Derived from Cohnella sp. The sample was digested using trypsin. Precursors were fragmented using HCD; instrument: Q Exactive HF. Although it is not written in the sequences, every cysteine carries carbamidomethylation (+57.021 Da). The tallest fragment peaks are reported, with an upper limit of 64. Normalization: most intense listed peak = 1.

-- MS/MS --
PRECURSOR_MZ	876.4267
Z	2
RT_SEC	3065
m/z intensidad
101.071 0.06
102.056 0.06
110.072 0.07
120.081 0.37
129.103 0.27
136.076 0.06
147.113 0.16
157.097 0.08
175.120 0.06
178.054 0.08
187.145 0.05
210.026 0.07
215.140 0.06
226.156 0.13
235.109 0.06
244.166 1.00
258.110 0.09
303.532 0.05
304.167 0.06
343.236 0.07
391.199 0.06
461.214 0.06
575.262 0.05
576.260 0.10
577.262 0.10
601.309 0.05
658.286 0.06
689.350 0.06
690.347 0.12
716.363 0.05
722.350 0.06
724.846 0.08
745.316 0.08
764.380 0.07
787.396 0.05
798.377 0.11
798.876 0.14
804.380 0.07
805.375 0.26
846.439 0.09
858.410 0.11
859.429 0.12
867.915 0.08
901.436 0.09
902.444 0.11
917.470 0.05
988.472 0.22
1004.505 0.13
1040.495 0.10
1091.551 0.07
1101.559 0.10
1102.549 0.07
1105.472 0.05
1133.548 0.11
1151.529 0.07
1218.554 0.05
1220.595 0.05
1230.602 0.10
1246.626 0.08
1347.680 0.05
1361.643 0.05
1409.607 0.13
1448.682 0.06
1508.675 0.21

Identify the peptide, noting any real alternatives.
GVFSMELSHYEEVPK [confident]

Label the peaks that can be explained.
mz,ion
102.056,immonium E
110.072,immonium H
120.081,immonium F
129.103,a2
136.076,immonium Y
147.113,y1
157.097,b2
226.156,y2-18
235.109,int(FS)
244.166,y2
304.167,b3
343.236,y3
391.199,b4
576.260,b10^2
724.846,y12^2
798.377,y13^2
798.876,y13^2 M+1
867.915,parent-17^2
901.436,y7
988.472,b9
1101.559,y9
1151.529,b10
1230.602,y10
1361.643,y11
1409.607,b12
1448.682,y12
1508.675,b13

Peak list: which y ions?
y1, y2, y3, y7, y9, y10, y11, y12 and y13.

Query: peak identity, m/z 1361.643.
At m/z 1361.643 the ion is y11, which denotes the last 11 residues (MELSHYEEVPK), charge 1+.